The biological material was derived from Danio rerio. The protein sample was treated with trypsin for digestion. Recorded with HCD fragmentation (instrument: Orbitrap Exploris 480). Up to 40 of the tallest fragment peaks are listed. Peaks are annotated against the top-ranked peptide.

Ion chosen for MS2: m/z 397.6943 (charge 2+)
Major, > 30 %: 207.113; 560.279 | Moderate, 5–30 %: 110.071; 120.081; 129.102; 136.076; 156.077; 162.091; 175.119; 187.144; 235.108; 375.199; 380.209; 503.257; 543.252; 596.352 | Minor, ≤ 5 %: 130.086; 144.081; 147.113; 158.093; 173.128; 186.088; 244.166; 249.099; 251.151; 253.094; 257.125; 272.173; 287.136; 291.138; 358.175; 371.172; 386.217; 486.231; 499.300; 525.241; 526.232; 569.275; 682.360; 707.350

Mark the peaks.
y1 175.12
y3 375.20
y4 503.26
y5 560.28
y6 707.35
b2 235.11
y1-17 158.09
y2-17 287.14
y3-17 358.18
y4-17 486.23
y5-17 543.25
a2 207.11
int(GQ) 186.09
int(GQA) 257.13
immonium F 120.08

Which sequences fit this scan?
1) SFGQAER [very high]

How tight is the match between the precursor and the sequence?
The m/z calculates to 397.6932, so the error is +2.7 ppm.

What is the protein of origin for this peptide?
Major vault protein (mvp, Q6P3L0), residues 460 to 466.

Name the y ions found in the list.
y1, y3, y4, y5 and y6.

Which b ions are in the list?
b2.